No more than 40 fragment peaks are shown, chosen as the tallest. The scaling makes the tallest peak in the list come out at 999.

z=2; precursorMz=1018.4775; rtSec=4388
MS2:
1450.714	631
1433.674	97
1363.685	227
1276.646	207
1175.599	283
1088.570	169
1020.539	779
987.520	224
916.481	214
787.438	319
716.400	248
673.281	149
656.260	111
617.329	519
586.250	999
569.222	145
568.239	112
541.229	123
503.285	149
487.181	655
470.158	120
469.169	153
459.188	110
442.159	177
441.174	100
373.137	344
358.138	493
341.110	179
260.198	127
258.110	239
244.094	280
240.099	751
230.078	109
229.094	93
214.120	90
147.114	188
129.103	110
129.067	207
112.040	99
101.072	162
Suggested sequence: (+42.01)-SQDNVSSTSTAEAVNNEIK (prob. 0.99)
Mods: acetylation on the N-terminus
Chemical formula: C81H134N24O37
Theoretical neutral mass: 2034.9342 Da
Precursor mass error: +3.1 ppm
Order not shown by the fragments: S1-Q2, N16-E17
Marked peaks: 101.072 immonium Q, 129.103 y1-H2O, 147.114 y1, 214.120 int. NV, 229.094 int. NN, 230.078 int. DN, 240.099 b2-H2O, 244.094 int. QD, 258.110 b2, 260.198 y2, 358.138 int. QDN, 373.137 b3, 459.188 a4, 469.169 b4-H2O, 470.158 b4-NH3, 487.181 b4, 503.285 y4, 568.239 b5-H2O, 569.222 b5-NH3, 586.250 b5, 617.329 y5, 656.260 b6-NH3, 673.281 b6, 716.400 y6, 787.438 y7, 916.481 y8, 987.520 y9, 1088.570 y10, 1175.599 y11, 1276.646 y12, 1363.685 y13, 1433.674 y14-NH3, 1450.714 y14

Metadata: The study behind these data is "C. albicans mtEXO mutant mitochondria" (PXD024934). The biological source of the sample is Candida albicans. Sample conditions: material: isolated mitochondria; extract: FASP trypsin digest. Enzyme used for proteolysis: trypsin. Recorded with HCD fragmentation (instrument: LTQ Orbitrap Elite).